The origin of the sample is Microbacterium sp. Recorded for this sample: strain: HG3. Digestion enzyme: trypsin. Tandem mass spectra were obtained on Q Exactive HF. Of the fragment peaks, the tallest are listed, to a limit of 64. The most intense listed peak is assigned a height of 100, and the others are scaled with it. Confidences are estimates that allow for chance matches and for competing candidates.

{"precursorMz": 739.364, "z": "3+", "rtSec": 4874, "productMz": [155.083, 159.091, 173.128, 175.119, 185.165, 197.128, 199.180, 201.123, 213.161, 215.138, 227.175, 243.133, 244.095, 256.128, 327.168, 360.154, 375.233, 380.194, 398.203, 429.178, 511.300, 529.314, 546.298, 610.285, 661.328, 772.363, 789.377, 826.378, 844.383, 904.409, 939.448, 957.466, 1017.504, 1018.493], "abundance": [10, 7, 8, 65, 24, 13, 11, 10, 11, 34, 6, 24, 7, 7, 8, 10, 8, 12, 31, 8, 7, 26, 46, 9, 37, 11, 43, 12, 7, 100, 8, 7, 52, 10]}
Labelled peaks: 175.12 y1 +R, 375.23 y3 +TV, 546.30 y5 +GN, 661.33 y6 +D, 789.38 y7 +Q, 904.41 y8 +D, 1017.50 y9 +L, 243.13 b2 +LE, 772.36 y7-NH3, 215.14 a2, 155.08 internal-PG, 173.13 internal-SL-CO, 199.18 internal-LL-CO, 201.12 internal-SL, 227.18 internal-LL, 256.13 internal-PGT, 327.17 internal-PGTA, 360.15 internal-PDF, 398.20 internal-PGTAA
Likeliest peptide: LEPGTAAPDFSLLDQDGNTVR
Confidence: fairly confident, 90%
Mods: none; Chemical formula: C95H150N26O35; Precursor neutral mass: 2215.070 Da; Residues the ladder does not order: L1-E2, P3-L12, G17-N18, T19-V20